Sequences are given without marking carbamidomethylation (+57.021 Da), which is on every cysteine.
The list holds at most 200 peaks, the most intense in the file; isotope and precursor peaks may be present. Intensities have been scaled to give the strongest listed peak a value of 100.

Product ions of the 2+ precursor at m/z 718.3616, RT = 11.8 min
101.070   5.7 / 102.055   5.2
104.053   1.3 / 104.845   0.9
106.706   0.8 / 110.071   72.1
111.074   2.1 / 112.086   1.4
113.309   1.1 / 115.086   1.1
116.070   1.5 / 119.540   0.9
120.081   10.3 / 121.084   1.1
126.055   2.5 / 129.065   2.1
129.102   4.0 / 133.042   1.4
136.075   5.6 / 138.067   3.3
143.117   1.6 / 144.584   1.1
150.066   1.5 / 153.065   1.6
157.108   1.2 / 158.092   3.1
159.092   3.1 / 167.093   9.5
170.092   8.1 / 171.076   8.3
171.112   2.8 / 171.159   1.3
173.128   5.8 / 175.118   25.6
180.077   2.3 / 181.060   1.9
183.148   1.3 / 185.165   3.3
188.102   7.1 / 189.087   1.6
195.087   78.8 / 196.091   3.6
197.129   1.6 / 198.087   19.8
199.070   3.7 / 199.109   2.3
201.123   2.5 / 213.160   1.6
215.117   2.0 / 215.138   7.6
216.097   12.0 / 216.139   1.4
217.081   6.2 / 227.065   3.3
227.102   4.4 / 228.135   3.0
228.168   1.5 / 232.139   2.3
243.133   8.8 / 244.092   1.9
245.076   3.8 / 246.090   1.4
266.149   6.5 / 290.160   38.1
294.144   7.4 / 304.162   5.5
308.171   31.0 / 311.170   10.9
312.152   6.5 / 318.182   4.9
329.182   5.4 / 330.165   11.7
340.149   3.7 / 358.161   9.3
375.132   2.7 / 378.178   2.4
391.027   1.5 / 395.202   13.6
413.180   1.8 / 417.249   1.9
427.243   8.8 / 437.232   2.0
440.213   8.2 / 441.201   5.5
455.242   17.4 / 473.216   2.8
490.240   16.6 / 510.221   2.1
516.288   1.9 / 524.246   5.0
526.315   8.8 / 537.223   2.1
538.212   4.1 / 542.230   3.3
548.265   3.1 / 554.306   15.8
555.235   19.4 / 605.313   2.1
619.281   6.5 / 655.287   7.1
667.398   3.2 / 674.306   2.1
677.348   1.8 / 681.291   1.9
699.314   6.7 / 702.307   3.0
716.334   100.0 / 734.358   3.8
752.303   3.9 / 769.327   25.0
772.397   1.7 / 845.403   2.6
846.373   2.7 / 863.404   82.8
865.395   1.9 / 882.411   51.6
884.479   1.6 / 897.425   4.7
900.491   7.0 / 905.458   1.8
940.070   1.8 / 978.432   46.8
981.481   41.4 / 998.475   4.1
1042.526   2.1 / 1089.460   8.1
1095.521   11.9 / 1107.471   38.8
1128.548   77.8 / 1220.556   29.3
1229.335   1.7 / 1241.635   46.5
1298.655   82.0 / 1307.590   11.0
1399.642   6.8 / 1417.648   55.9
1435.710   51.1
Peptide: HGLFVINMEYGR (0.99)
PTMs: none
Share of listed intensity explained: 51%
Bond coverage: 11 of 11
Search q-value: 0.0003
Peak assignments: y1 = 175.118; y2 = 232.139; y3 = 395.202; y4 = 524.246; y5 = 655.287; y6 = 769.327; y7 = 882.411; y8 = 981.481; y9 = 1128.548; y10 = 1241.635; y11 = 1298.655; b2 = 195.087; b3 = 308.171; b4 = 455.242; b5 = 554.306; y1-H2O = 157.108; y1-NH3 = 158.092; y2-NH3 = 215.117; y3-NH3 = 378.178; y6-NH3 = 752.303; b3-H2O = 290.160; b4-H2O = 437.232; a2 = 167.093; a4 = 427.243; a5 = 526.315; prec = 1435.710; internal-GL-CO = 143.117; internal-GL = 171.112; internal-VI-CO = 185.165; internal-VI = 213.160; internal-IN = 228.135; internal-NM = 246.090; internal-GLF = 318.182; internal-NME = 375.132; internal-GLFV = 417.249; imm(E) = 102.055; imm(M) = 104.053; imm(H) = 110.071; imm(R-NH3) = 112.086; imm(F) = 120.081; imm(Y) = 136.075; imm(H) M+1 = 111.074; imm(F) M+1 = 121.084; b2 M+1 = 196.091

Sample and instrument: enzyme=trypsin. Instrument for these spectra: Orbitrap Fusion Lumos.